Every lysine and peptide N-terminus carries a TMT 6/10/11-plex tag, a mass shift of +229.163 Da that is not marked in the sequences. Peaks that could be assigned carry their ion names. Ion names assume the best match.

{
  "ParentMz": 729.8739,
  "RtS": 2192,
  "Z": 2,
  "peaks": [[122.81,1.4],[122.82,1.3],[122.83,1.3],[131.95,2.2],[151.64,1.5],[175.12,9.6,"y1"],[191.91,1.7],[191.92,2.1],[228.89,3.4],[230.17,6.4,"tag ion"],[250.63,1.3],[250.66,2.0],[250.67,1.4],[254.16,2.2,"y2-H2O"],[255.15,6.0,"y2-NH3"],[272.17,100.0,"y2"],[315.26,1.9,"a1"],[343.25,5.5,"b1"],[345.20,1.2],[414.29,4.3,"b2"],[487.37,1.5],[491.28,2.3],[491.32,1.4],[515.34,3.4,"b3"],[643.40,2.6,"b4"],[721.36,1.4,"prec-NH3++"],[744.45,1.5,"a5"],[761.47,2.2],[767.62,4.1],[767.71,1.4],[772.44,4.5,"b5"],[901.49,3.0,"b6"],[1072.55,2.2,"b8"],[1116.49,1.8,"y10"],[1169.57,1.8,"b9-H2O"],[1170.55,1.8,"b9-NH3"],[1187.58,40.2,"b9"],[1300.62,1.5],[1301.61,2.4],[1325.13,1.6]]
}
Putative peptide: LATQEEGNDPR (99%)
Elemental formula: C57[13C]4H100N17[15N]O23 | Precursor error: +1.3 ppm | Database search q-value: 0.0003 | Precursor neutral mass: 1457.733 Da | Stretches of unproven order: G7-N8

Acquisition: Derived from Lacticaseibacillus rhamnosus. Sample details: strain: BS-Pro-8 (KCTC 15876BP); material: bacterial vesicles (extracellular vesicles and cell-derived vesicles, pooled); method: TMT 6-plex, nano-LC C18, Orbitrap Exploris 480; tmt channels: extracellular vesicles and cell-derived vesicles. Cleaved with trypsin. Fragmentation used: HCD.